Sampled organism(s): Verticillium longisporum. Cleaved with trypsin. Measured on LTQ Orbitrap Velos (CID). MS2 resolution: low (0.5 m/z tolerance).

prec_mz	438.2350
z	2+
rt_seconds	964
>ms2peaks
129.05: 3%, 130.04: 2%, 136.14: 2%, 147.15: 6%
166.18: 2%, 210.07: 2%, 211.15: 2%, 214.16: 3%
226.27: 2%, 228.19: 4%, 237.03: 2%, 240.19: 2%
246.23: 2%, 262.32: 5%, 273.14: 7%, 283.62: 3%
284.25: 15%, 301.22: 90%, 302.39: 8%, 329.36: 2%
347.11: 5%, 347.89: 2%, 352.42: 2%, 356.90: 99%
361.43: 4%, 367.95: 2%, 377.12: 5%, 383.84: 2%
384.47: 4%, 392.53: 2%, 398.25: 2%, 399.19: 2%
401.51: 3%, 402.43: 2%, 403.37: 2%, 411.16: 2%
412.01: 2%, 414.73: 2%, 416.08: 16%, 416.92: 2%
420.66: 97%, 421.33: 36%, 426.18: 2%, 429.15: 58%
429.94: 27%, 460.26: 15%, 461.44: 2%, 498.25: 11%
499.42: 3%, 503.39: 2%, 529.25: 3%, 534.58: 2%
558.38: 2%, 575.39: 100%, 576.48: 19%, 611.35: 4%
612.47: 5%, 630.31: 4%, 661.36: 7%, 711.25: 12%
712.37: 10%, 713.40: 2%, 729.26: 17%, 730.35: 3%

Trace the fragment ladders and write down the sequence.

For precursor m/z 438.2350 and charge 2+: neutral mass 874.455 Da.

y series, C-terminal residue first, counted from water plus a proton (19.018):
y1 147.15: +128.13 = K/Q
y2 246.23: +99.08 = V
y3 347.11: +100.88 = T
y4 460.26: +113.15 = L/I
y5 575.39: +115.13 = D
Subtract the last y ion from the whole peptide (MH+): 300.07 = a gap that fits H + Y, or N + W (order open)

b ions: N-terminus first, starting mass one proton (1.007):
b2 301.22: +300.21 = a gap that fits H + Y, or N + W (order open)
b3 416.08: +114.86 = D
b4 529.25: +113.17 = L/I
b5 630.31: +101.06 = T
b6 729.26: +98.95 = V
Between the last b ion and the whole peptide (MH+ - H2O): 128.19 = K/Q

These singly charged ions give only part of the sequence: [300.21]DLTV(K/Q). Mass does not tell L from I, so L stands for either.

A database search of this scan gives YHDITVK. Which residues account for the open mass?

300.21: YH, 300.122 by calculation
Calculated mass 874.455 Da; observed 874.455 Da.

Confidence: very strong, 99%
Peak identities:
129.05	y1-H2O
147.15	y1
228.19	y2-H2O
246.23	y2
273.14	a2
301.22	b2
347.11	y3
356.90	y6^2+
398.25	b3-H2O
416.08	b3
416.92	b3 M+1
429.15	precursor-H2O^2+
460.26	y4
461.44	y4 M+1
529.25	b4
575.39	y5
576.48	y5 M+1
630.31	b5
711.25	b6-H2O
729.26	b6
730.35	b6 M+1